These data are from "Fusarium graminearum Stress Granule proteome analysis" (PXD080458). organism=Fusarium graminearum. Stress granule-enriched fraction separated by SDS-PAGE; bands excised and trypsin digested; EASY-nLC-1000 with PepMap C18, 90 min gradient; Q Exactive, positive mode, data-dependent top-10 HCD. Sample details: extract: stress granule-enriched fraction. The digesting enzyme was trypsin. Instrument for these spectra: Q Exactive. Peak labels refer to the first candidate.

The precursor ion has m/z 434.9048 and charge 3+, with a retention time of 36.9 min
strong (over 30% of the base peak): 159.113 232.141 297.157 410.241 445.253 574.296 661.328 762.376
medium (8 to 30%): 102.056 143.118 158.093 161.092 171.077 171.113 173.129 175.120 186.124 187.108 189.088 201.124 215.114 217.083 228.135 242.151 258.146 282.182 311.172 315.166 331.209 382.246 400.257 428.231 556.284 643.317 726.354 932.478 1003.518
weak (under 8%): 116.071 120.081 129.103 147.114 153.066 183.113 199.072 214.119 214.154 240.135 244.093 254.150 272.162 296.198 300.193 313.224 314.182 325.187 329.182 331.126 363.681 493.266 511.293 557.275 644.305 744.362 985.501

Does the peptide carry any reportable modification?
No, there is none to report.

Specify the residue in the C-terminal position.
Arginine, i.e. R.

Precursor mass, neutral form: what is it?
By the relation M = (m/z − 1.00728) × 3, M is 1301.693 Da.

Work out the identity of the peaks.
E immonium at 102.056, internal-VA-28 at 143.118, y1-17 at 158.093, internal-SV-28 at 159.113, internal-TS-28 at 161.092, internal-TS-18 at 171.077, internal-VA at 171.113, a2 at 173.129, y1 at 175.120, b2-18 at 183.113, internal-NV-28 at 186.124, internal-SV at 187.108, internal-TS at 189.088, internal-SE-18 at 199.072, b2 at 201.124, internal-NV at 214.119, y2-17 at 215.114, internal-SE at 217.083, internal-VAG at 228.135, y2 at 232.141, internal-SVA-18 at 240.135, internal-AGI at 242.151, internal-EN at 244.093, internal-GIT-18 at 254.150, internal-SVA at 258.146, internal-GIT at 272.162, b3-18 at 282.182, b3 at 300.193, y3-17 at 314.182, internal-SVAG at 315.166, internal-SEN at 331.126, y3 at 331.209, b5-18 at 410.241, y4-17 at 428.231, y4 at 445.253, y5-18 at 556.284, y5-17 at 557.275, y5 at 574.296, y6-18 at 643.317, y6-17 at 644.305, y6 at 661.328, y7-18 at 744.362, y7 at 762.376, y9 at 932.478, y10-18 at 985.501, y10 at 1003.518

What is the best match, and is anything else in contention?
* ISVAGITSENVGR, secure

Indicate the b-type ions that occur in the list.
b2 and b3.

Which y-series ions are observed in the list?
y1, y2, y3, y4, y5, y6, y7, y9 and y10.